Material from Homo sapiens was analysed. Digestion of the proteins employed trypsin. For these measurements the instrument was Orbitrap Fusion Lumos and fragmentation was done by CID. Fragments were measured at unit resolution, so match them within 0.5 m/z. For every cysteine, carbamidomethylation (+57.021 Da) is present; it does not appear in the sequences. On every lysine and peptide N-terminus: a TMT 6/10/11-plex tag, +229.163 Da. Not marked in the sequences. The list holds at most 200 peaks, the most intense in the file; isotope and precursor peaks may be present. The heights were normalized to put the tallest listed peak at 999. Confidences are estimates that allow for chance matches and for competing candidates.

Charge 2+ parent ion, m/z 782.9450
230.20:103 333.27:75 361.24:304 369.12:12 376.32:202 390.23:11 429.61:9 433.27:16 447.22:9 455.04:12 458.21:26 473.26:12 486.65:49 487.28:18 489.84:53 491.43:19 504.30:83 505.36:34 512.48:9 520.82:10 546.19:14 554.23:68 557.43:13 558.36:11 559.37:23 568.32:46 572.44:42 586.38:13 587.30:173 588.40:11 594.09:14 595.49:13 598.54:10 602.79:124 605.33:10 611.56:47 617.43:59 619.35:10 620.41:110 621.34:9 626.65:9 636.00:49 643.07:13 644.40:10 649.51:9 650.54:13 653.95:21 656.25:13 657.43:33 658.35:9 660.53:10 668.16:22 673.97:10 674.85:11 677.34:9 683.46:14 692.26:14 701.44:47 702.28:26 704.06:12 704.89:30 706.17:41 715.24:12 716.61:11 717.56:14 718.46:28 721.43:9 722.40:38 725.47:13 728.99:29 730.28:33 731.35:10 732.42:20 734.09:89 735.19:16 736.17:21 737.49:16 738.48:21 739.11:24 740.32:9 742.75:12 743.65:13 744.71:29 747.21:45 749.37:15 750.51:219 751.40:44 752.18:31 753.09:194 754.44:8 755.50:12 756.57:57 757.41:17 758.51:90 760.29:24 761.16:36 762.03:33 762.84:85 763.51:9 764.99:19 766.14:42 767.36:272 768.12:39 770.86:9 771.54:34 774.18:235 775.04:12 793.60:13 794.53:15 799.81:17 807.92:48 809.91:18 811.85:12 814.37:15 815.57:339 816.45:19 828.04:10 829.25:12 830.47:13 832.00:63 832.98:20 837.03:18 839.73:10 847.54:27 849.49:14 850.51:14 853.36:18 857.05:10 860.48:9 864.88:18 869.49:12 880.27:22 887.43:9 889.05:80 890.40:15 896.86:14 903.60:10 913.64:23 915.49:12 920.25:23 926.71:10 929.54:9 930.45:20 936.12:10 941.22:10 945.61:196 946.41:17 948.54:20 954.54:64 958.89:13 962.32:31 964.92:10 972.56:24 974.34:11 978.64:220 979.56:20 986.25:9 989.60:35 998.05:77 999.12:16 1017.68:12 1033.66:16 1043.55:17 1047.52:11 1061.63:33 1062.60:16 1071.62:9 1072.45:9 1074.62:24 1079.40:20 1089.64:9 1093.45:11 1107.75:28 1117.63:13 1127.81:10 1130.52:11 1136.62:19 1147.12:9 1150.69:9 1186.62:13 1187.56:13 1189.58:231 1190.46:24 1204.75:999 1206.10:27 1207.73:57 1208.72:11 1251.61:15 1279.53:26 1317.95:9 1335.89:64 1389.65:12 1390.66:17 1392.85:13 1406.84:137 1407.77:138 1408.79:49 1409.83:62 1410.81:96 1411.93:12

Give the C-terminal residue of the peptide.
K, lysine.

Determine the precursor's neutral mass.
The m/z less the proton mass (1.00728), all multiplied by 2, is 1563.875 Da.

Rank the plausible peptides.
MPEYPTLQK
ID confidence: 0.99

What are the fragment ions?
333.27 a1
361.24 b1
376.32 y1
458.21 b2
489.84 y6^2
504.30 y2
505.36 y2 M+1
559.37 a3
587.30 b3
588.40 b3 M+1
602.79 y8^2
617.43 y3
701.44 y4-17
702.28 y4-17 M+1
718.46 y4
722.40 a4
732.42 b4-18
750.51 b4
751.40 b4 M+1
774.18 precursor-18^2
815.57 y5
816.45 y5 M+1
847.54 b5
948.54 b6
978.64 y6
979.56 y6 M+1
1061.63 b7
1062.60 b7 M+1
1107.75 y7
1189.58 b8
1190.46 b8 M+1
1204.75 y8

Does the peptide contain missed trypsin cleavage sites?
None.

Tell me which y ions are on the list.
y1, y2, y3, y4, y5, y6, y7 and y8.

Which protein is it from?
Cyclin-dependent kinase 19 (CDK19, Q9BWU1), residues 273 to 281.

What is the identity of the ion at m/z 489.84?
That peak, m/z 489.84, is y6^2: the last 6 residues (YPTLQK), charge 2+.